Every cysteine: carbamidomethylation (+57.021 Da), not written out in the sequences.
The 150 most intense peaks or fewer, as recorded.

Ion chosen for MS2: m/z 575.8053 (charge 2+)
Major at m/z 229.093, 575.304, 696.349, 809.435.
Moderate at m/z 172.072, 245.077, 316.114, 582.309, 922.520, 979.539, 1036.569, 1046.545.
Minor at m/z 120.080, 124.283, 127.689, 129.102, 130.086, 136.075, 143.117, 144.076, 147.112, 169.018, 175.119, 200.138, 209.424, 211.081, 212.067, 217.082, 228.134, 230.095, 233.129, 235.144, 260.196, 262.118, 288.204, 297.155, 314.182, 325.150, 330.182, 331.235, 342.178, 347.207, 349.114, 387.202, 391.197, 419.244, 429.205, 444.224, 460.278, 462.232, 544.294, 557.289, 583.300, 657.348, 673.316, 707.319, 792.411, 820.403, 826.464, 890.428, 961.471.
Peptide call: NGGILNYMIR
Assignment confidence: 99%
Close rivals: nothing close
Modifications: none | Calculated monoisotopic mass: 1149.5965 Da | Precursor error: -0.4 ppm | Cleavages seen: 9 of 9 | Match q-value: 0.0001 | Order taken from the database: none
Fragment assignments: 136.075 immonium Y, 144.076 a(2)+, 172.072 b(2)+, 175.119 y(1)+, 200.138 LN-CO internal, 211.081 b(3)-H2O+, 212.067 b(3)-NH3+, 228.134 LN internal, 229.093 b(3)+, 230.095 b(3)+ iso1, 288.204 y(2)+, 314.182 a(4)+, 325.150 b(4)-NH3+, 342.178 b(4)+, 391.197 LNY internal, 419.244 y(3)+, 582.309 y(4)+, 696.349 y(5)+, 792.411 y(6)-NH3+, 809.435 y(6)+, 922.520 y(7)+, 979.539 y(8)+, 1036.569 y(9)+

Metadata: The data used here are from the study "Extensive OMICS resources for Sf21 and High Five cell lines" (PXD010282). Organisms in this study: Spodoptera frugiperda and Trichoplusia ni. Experimental condition: strain: High Five; material: cells; extract: tryptic peptides, high pH reversed-phase prefractionated; method: MaxQuant Andromeda peak list, HCD FTMS. Enzyme used for proteolysis: trypsin. Multiply charged fragments may be listed at their singly charged m/z, since the data were charge-deconvoluted.